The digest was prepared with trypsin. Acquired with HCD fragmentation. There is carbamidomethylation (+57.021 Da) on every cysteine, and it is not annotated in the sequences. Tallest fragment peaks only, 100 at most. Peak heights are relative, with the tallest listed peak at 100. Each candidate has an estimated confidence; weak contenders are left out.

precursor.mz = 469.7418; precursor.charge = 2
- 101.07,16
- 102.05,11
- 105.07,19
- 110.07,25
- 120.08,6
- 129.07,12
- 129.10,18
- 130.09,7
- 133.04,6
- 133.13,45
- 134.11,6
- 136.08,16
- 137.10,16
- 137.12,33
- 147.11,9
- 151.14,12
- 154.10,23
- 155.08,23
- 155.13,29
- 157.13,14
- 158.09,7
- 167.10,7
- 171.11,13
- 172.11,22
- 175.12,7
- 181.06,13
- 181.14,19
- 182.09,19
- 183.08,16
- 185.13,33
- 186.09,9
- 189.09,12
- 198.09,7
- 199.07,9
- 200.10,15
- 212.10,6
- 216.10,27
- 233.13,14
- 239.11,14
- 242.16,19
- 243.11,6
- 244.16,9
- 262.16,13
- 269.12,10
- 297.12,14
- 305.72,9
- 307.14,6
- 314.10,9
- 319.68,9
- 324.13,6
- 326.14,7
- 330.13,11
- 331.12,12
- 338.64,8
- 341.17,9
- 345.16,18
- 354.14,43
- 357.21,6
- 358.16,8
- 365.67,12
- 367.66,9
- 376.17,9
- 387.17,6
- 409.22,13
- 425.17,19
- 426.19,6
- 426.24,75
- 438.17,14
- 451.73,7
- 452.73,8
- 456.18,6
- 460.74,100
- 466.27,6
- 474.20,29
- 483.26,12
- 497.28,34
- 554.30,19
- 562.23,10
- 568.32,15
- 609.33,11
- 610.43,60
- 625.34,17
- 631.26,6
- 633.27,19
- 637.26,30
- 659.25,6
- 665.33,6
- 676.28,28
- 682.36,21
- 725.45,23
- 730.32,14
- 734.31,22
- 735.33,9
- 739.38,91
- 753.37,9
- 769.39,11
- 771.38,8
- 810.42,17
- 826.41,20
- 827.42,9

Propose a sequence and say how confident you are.
QAGGGAAPGPR 99%

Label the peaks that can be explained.
101.07 -> a1; 158.09 -> y1-NH3; 172.11 -> a2; 175.12 -> y1; 182.09 -> b2-H2O; 183.08 -> b2-NH3; 186.09 -> int. AGG; 200.10 -> b2; 239.11 -> b3-H2O; 243.11 -> int. AGGG; 297.12 -> b4-NH3; 354.14 -> b5-NH3; 409.22 -> y4-NH3; 425.17 -> b6-NH3; 426.24 -> y4; 460.74 -> p-H2O^2; 497.28 -> y5; 568.32 -> y6; 625.34 -> y7; 665.33 -> y8-NH3; 682.36 -> y8; 739.38 -> y9; 810.42 -> y10

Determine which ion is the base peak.
m/z 460.74 = p-H2O^2; the whole peptide after loss of water.

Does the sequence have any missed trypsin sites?
Zero.

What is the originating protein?
E3 ubiquitin-protein ligase MIB2 (MIB2, Q96AX9), residues 797 to 807.

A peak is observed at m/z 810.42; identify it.
It is y10 at m/z 810.42: the last 10 residues (AGGGAAPGPR), charge 1+.